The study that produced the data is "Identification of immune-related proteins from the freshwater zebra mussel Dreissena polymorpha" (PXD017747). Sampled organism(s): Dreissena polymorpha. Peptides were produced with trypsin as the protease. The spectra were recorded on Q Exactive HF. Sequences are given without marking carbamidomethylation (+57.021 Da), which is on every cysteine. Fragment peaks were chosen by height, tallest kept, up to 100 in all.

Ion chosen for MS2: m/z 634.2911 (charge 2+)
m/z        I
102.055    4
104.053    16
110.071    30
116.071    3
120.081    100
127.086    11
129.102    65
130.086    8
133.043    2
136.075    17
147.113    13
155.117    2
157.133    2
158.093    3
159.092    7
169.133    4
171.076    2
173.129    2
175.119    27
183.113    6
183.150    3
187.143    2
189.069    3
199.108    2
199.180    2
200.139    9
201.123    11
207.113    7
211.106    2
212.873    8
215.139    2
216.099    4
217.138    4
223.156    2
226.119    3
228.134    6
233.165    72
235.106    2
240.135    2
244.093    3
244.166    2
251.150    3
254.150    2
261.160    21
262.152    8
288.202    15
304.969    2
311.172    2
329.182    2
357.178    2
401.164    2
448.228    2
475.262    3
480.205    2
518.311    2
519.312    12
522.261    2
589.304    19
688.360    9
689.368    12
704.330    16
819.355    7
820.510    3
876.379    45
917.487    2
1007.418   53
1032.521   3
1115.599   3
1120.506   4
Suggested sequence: FLMGDDNSNVR - 99%
Formula: C52H82N16O19S
Precursor error: +1.1 ppm
Backbone bonds with an ion: 8 of 10
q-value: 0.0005
From protein: Enoyl reductase (ER) domain-containing protein (DPMN_012866, A0A9D4S1U4)
Protein positions: 186-196
Organism: Dreissena polymorpha
Residues the ladder does not order: S8-V10
Annotated peaks:
* 175.119 = y1
* 475.262 = y4
* 589.304 = y5
* 704.330 = y6
* 819.355 = y7
* 876.379 = y8
* 1007.418 = y9
* 1120.506 = y10
* 261.160 = b2
* 158.093 = y1-NH3
* 233.165 = a2
* 189.069 = MG internal
* 104.053 = imm(M)
* 120.081 = imm(F)